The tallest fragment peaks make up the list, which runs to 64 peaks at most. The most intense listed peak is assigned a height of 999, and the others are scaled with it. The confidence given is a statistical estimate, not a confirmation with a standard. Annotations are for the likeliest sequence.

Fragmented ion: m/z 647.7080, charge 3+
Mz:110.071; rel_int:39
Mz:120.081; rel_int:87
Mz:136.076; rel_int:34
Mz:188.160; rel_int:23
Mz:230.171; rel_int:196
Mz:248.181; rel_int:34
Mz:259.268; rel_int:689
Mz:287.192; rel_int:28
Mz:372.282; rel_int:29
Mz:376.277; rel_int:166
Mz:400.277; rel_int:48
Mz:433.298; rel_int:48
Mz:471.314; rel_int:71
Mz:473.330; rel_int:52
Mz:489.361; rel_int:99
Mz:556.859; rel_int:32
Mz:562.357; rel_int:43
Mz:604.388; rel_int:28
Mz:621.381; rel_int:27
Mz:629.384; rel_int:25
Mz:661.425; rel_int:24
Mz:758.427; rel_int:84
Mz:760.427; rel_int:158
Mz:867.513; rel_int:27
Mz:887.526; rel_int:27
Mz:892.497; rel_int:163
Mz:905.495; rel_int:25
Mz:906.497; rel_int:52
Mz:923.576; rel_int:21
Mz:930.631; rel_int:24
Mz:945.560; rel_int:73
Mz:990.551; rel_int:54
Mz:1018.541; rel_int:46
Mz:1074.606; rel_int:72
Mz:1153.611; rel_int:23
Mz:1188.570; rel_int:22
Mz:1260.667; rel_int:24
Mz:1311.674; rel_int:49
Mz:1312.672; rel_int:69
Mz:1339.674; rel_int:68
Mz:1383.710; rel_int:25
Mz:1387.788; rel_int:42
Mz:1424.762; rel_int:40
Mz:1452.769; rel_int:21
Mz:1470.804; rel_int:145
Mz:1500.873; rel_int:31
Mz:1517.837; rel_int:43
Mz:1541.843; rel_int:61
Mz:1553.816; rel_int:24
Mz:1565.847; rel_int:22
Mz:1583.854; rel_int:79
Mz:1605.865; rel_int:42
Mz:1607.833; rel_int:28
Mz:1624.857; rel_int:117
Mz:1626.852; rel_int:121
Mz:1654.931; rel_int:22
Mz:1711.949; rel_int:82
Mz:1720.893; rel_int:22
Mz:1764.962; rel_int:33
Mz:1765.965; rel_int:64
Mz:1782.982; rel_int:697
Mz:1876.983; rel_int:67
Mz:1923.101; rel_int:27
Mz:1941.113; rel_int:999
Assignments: y1 = 376.28; y2 = 489.36; y6 = 923.58; y7 = 1074.61; y9 = 1260.67; y11 = 1470.80; y12 = 1541.84; y13 = 1654.93; b1 = 287.19; b2 = 400.28; b3 = 471.31; b7 = 867.51; b8 = 1018.54; b11 = 1339.67; b12 = 1452.77; b13 = 1565.85; a2 = 372.28; a8 = 990.55; a11 = 1311.67; a12 = 1424.76; precursor = 1941.11; imm(Y) = 136.08; whole tag = 230.17; a11 iso1 = 1312.67
Likeliest peptide: [TMT6plex]-GLAPLGEEYASILK[TMT6plex] plus a sodium ion in place of a proton (+21.982 Da), site not determined (probable)
From protein: Oligopeptidase PepF (pepF, O31605) | Organism: Bacillus subtilis

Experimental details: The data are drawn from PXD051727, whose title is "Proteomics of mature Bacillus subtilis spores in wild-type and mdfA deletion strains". The sample was prepared from Bacillus subtilis PY79. The peptides result from digestion with trypsin. Which instrument? Orbitrap Fusion.